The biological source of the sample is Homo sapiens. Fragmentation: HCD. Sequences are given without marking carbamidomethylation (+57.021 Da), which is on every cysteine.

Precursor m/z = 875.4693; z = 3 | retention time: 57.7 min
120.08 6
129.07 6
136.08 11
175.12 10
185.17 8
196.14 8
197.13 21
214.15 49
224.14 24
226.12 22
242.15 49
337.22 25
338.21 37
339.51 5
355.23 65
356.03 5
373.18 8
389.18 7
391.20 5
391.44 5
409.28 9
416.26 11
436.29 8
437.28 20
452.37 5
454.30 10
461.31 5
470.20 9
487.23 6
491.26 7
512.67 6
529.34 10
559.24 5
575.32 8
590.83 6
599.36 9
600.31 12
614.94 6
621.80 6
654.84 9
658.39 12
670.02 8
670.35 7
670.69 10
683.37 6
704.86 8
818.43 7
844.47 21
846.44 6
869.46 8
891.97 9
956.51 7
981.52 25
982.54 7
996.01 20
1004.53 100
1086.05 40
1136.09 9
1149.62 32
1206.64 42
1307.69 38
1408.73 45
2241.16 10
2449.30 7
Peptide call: QLLVYPGAFNLTTGPAHWELLQR
Probability correct: 0.99
Lower-ranked matches: none found
Theoretical neutral mass: 2623.3911 Da | Mass error: -1.9 ppm | Bonds covered: 16 of 22 | Organism: Homo sapiens | Precursor neutral mass: 2623.386 Da
Labelled peaks: 120.08 -> imm. F; 129.07 -> int(GA); 136.08 -> imm. Y; 175.12 -> y1; 214.15 -> a2; 224.14 -> b2-H2O; 226.12 -> int(PGA); 242.15 -> b2; 337.22 -> b3-H2O; 338.21 -> b3-NH3; 355.23 -> b3; 373.18 -> int(PGAF); 389.18 -> int(YPGA); 416.26 -> y3; 436.29 -> b4-H2O; 437.28 -> b4-NH3; 454.30 -> b4; 487.23 -> int(PGAFN); 491.26 -> y7^2; 529.34 -> y4; 575.32 -> y9^2; 599.36 -> b5-H2O; 600.31 -> int(PGAFNL); 658.39 -> y5; 704.86 -> y12^2; 818.43 -> y14^2; 844.47 -> y6; 869.46 -> p-H2O^3; 891.97 -> y15^2; 981.52 -> y7; 996.01 -> y18-NH3^2; 1004.53 -> y18^2; 1086.05 -> y19^2; 1149.62 -> y9; 1206.64 -> y10; 1307.69 -> y11; 1408.73 -> y12